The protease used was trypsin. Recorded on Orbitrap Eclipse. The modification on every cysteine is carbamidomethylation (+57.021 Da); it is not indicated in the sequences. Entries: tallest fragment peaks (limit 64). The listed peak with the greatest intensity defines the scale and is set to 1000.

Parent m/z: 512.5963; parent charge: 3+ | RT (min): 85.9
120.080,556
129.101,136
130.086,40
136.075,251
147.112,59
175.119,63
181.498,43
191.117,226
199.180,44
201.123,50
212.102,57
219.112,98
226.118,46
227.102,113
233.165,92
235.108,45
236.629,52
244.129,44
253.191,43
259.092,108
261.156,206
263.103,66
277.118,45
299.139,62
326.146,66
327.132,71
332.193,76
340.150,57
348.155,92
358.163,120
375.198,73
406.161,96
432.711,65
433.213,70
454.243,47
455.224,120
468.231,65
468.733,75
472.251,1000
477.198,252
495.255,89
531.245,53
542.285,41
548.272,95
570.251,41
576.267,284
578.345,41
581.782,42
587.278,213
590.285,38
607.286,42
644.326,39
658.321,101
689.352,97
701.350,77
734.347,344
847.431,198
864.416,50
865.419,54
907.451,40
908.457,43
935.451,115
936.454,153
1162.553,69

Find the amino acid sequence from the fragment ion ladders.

For precursor m/z 512.5963 and charge 3+: neutral mass 1534.767 Da.

y series, C-terminal residue first, counted from water plus a proton (19.018):
y1 147.112: +128.094 = K
y2 261.156: +114.044 = N
y3 375.198: +114.042 = N
y4 472.251: +97.053 = P
y5 587.278: +115.027 = D
y6 734.347: +147.069 = F
y7 847.431: +113.084 = L/I
From: last y ion; to: whole peptide (MH+); difference: 688.34 = an unread stretch

We read the b series from the N-terminus, starting from a proton (1.007):
b2 219.112: +218.105 = possibly A + F
b3 348.155: +129.043 = E
b4 477.198: +129.043 = E
b5 576.267: +99.069 = V
b6 689.352: +113.085 = L/I

From these steps alone: <gap 218.105>EEVLLFDPNNK. L stands for leucine or isoleucine, which have the same mass.

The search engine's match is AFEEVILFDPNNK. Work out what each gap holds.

218.105: AF, 218.106 by calculation
Calculated mass 1534.767 Da; observed 1534.767 Da.

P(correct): 99%
Identified fragments:
120.080	F immonium
129.101	y(1)-H2O
130.086	y(1)-NH3
147.112	y(1)
191.117	a(2)
212.102	internal PN
219.112	b(2)
235.108	internal FD-CO
236.629	y(4)²⁺
244.129	y(2)-NH3
259.092	internal EE
261.156	y(2)
263.103	internal FD
277.118	internal FE
326.146	internal PNN
327.132	internal DPN
340.150	internal EEV-H2O
348.155	b(3)
358.163	internal EEV
375.198	y(3)
406.161	internal FEE
454.243	y(4)-H2O
455.224	y(4)-NH3
472.251	y(4)
477.198	b(4)
548.272	a(5)
570.251	y(5)-NH3
576.267	b(5)
587.278	y(5)
689.352	b(6)
734.347	y(6)
847.431	y(7)